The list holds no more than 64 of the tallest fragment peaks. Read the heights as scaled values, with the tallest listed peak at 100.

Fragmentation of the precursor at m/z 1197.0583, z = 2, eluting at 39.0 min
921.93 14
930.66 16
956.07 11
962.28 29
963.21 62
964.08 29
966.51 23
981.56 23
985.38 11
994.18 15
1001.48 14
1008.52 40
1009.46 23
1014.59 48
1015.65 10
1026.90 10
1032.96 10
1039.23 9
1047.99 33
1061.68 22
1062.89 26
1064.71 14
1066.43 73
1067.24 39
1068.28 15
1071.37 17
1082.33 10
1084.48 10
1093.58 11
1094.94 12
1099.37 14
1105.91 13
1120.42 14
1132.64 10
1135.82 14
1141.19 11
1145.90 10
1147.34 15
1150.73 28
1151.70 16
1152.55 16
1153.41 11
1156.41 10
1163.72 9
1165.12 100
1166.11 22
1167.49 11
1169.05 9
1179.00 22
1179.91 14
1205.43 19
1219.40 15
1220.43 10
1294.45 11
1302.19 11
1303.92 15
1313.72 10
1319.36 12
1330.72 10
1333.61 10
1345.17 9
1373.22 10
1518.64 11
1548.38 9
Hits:
1) AEM[+15.9949]ADQAAAWLTHQAGFQGAFR [60%]
2) none of these [40%]
Assignments: y17^2 at 930.66, y9 at 981.56, y11 at 1219.40, y11 M+1 at 1220.43, y13 at 1518.64

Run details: Taxonomy: Equus caballus. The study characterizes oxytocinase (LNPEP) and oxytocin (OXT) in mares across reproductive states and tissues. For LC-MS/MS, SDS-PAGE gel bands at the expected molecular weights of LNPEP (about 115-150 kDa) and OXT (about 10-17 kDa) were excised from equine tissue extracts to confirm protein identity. Proteins were proteolysed with trypsin. The spectra were recorded on Orbitrap Fusion. Fragment m/z values are accurate only to about 0.5.